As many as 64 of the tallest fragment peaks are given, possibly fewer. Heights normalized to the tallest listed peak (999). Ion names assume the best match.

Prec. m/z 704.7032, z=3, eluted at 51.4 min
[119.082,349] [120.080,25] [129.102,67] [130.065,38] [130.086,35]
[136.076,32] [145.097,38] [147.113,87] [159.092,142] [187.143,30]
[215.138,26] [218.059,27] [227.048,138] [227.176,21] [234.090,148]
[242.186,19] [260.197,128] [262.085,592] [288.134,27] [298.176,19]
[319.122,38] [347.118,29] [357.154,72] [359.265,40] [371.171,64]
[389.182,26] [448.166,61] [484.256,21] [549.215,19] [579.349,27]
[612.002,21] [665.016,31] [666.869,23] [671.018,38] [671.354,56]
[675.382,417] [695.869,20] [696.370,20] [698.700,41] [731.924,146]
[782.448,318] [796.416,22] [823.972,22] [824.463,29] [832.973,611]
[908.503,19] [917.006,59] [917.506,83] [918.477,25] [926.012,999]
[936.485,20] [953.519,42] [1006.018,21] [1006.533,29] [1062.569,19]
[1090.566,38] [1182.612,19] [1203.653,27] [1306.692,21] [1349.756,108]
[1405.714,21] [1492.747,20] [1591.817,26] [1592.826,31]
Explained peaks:
- 120.080: imm. F
- 129.102: y1-18
- 130.086: y1-17
- 136.076: imm. Y
- 147.113: y1
- 159.092: imm. W
- 187.143: int. TL-28
- 215.138: int. TL
- 234.090: a2
- 242.186: y2-18
- 260.197: y2
- 262.085: b2
- 288.134: int. WT
- 319.122: int. C(cam)W-28
- 347.118: int. C(cam)W
- 359.265: y3
- 371.171: int. WTT-18
- 389.182: int. WTT
- 448.166: b3
- 549.215: b4
- 579.349: y5
- 666.869: y11-17^2
- 671.018: y16^3
- 671.354: y16^3 iso1
- 675.382: y11^2
- 698.700: p-18^3
- 731.924: y12^2
- 782.448: y13^2
- 823.972: y14-18^2
- 824.463: y14-17^2
- 832.973: y14^2
- 917.006: y15-18^2
- 917.506: y15-17^2
- 926.012: y15^2
- 1006.018: y16^2
- 1349.756: y11
Top hit: TC(cam)WTTLPQFRELGYVLK
Confidence in the match: 99%
Runners-up: none
Theoretical neutral mass: 2111.0874 Da | Error: +0.2 ppm | Bonds covered: 10 of 16 | Stretches of unproven order: P7-L12, G13-Y14

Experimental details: MS/MS fragmentation: HCD. The peptides are synthetic standards.